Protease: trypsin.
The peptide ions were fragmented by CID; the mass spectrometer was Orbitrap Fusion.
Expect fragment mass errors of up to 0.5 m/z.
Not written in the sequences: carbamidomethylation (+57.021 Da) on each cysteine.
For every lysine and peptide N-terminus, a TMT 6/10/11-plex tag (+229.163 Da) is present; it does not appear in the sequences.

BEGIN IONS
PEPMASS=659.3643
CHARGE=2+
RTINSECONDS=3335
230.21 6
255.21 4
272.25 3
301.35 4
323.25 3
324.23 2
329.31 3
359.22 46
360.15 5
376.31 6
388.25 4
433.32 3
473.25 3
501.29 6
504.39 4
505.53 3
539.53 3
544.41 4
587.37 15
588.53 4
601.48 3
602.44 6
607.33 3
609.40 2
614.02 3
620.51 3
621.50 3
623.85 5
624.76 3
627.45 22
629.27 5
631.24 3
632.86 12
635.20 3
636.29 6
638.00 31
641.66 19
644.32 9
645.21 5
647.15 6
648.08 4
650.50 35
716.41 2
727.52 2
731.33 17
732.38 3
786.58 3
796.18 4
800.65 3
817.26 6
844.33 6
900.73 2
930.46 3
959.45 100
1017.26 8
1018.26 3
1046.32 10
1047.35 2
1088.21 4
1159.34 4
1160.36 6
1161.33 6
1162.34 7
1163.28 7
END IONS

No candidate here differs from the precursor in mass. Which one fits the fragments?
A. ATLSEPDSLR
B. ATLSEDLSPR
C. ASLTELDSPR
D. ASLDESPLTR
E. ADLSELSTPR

C - ASLTELDSPR. Ion matches (b and y): 6 for A, 10 for B, 15 for C, 6 for D and 4 for E.

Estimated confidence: high, 99%
Interpreted peaks: y2 at 272.25, y3 at 359.22, b2 at 388.25, a3 at 473.25, b3 at 501.29, y5 at 587.37, y5 13C at 588.53, b4 at 602.44, p-18^2+ at 650.50, y6 at 716.41, b5 at 731.33, b5 13C at 732.38, y7 at 817.26, b6 at 844.33, y8 at 930.46, b7 at 959.45, y9 at 1017.26, y9 13C at 1018.26, b8 at 1046.32, b8 13C at 1047.35